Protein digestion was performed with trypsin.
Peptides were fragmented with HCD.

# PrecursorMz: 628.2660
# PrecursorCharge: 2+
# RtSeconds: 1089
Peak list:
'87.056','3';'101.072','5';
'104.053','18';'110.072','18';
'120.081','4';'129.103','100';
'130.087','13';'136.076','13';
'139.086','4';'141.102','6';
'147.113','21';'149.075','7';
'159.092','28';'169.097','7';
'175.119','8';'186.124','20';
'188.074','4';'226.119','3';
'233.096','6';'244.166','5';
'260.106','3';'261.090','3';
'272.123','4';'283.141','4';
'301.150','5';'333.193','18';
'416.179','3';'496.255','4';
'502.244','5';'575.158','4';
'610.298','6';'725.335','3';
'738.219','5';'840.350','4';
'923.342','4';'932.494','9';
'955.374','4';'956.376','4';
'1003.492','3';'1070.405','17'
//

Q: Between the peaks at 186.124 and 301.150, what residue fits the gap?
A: Delta = 115.026; match: aspartate (D) (residue mass 115.027).

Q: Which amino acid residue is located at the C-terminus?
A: Lysine (K)

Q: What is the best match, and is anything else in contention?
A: GKDDDDNYWK, probability 99%

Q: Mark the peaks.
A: imm. N = 87.056 | y1-H2O = 129.103 | y1-NH3 = 130.087 | imm. Y = 136.076 | y1 = 147.113 | imm. W = 159.092 | b2-NH3 = 169.097 | b2 = 186.124 | b3-H2O = 283.141 | b3 = 301.150 | y2 = 333.193 | b4 = 416.179 | y3 = 496.255 | y4 = 610.298 | y5 = 725.335 | y6 = 840.350 | b8 = 923.342 | y7 = 955.374 | y7 iso1 = 956.376 | y8 = 1070.405

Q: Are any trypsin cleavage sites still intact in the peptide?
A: Total missed: 1 (after K2).

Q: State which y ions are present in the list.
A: y1, y2, y3, y4, y5, y6, y7 and y8.